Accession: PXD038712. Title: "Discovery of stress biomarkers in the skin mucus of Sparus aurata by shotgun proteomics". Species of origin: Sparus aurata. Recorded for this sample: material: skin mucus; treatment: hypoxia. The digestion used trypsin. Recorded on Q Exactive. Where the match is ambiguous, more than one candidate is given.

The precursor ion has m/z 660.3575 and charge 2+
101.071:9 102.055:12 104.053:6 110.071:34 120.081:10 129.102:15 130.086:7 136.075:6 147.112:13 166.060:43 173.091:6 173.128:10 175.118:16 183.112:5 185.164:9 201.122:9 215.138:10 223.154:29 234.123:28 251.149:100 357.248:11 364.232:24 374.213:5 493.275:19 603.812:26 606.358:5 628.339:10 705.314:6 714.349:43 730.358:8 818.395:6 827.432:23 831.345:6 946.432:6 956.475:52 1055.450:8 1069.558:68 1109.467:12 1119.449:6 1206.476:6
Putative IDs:
1. IHIELPNEQAR - confident
PTMs: none
Calculated monoisotopic mass: 1318.6993 Da
Backbone bonds with an ion: 7 of 10
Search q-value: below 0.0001
Protein's organism: Sparus aurata
Precursor neutral mass: 1318.700 Da
Fragment annotation:
  101.071 imm Q
  102.055 imm E
  110.071 imm H
  175.118 y1
  223.154 a2
  251.149 b2
  364.232 b3
  374.213 y3
  493.275 b4
  603.812 y10^2+
  606.358 b5
  714.349 y6
  827.432 y7
  956.475 y8
  1069.558 y9